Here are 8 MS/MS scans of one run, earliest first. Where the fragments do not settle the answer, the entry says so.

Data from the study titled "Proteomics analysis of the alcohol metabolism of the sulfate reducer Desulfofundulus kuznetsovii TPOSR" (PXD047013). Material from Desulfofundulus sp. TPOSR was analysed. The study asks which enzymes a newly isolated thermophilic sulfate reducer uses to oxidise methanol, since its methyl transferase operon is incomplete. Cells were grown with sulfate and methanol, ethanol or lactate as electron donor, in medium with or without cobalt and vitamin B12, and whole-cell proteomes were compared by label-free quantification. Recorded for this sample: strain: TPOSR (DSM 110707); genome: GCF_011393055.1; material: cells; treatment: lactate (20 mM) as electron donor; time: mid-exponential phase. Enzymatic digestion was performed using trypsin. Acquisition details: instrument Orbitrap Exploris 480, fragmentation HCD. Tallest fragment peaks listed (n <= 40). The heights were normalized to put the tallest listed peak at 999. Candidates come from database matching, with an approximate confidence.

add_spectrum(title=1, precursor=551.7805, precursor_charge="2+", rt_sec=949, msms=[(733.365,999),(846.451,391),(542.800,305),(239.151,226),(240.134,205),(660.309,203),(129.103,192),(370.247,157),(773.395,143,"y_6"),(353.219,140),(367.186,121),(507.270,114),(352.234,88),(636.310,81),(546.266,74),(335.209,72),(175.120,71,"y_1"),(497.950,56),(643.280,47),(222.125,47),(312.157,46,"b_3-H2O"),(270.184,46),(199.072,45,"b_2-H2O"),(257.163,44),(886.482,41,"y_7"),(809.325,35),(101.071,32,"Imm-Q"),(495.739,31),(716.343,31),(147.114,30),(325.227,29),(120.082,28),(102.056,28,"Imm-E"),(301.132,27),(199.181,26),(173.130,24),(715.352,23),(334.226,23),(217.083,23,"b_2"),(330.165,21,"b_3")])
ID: SEIQNNLER
Assignment confidence: about even

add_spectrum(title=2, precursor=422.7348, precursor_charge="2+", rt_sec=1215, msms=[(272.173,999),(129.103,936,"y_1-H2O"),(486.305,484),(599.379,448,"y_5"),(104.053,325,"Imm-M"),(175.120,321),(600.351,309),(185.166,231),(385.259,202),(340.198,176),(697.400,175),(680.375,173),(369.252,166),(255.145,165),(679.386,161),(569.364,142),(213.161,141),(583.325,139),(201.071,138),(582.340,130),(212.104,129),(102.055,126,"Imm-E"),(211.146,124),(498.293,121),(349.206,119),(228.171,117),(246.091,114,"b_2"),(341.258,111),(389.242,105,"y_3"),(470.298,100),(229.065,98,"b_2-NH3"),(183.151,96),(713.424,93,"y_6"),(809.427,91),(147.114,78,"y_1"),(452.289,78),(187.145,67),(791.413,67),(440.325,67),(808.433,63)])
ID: MNPLLEK
Assignment confidence: more likely than not
Another precursor seems to contribute: VKLVEPNTIPR, charge 3, m/z 422.59; its peaks: y_1 175.12, b_2 228.17, y_2 272.17, b_3 341.26, y_3 385.26, b_4 440.33, y_4 486.31, y_5 600.35, y_6 697.40

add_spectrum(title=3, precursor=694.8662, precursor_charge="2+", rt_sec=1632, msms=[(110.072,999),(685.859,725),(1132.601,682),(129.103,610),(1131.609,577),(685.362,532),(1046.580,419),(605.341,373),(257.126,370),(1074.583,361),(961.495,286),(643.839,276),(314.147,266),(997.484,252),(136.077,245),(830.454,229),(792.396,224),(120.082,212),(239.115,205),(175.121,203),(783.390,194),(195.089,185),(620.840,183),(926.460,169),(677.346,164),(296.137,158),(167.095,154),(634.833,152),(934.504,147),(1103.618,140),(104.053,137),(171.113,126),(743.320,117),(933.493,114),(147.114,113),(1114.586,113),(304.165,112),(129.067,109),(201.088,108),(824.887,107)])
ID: no reliable match

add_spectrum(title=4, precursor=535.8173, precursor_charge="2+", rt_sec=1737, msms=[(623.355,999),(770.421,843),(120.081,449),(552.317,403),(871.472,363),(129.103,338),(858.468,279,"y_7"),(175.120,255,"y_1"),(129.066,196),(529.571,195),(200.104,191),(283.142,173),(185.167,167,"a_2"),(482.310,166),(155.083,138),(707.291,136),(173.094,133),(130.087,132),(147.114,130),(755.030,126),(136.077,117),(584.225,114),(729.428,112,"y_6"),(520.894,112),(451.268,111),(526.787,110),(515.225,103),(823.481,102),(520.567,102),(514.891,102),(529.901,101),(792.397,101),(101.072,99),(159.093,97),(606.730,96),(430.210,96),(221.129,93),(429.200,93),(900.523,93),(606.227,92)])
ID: VLENIDVLR
Assignment confidence: more likely than not

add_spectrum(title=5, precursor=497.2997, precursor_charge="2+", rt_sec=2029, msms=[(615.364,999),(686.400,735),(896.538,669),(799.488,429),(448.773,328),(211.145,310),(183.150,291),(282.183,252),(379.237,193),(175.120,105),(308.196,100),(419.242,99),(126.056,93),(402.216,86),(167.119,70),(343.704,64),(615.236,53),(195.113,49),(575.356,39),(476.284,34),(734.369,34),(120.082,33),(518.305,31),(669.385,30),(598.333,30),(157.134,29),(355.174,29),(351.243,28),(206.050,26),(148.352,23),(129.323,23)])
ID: no confident match

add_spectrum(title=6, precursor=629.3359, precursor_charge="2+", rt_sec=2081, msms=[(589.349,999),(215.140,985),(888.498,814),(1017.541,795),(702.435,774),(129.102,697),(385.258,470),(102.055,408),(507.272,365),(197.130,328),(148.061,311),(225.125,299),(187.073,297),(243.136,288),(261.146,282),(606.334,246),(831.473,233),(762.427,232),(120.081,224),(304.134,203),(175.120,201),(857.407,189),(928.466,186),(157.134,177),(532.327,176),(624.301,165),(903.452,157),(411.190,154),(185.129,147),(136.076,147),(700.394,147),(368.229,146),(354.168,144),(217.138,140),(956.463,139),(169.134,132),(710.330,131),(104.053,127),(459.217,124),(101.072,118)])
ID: none found

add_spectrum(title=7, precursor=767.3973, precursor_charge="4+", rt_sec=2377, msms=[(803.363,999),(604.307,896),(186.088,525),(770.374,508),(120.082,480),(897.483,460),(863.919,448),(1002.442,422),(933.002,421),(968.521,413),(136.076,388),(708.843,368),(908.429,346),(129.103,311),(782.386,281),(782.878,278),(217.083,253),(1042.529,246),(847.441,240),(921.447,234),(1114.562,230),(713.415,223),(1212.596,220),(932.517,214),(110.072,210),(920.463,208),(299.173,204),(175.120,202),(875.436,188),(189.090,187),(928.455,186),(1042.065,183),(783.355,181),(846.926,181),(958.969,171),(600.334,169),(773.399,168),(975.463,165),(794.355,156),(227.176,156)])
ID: unidentified

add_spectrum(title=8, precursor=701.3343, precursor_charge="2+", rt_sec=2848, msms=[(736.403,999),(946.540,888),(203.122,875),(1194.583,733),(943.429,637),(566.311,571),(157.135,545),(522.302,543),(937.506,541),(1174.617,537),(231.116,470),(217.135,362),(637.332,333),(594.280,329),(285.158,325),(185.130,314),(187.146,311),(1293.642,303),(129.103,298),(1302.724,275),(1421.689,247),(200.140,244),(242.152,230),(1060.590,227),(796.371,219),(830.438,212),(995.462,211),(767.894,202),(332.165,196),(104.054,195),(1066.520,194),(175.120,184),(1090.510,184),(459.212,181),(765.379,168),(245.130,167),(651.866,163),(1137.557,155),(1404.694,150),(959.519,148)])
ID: unidentified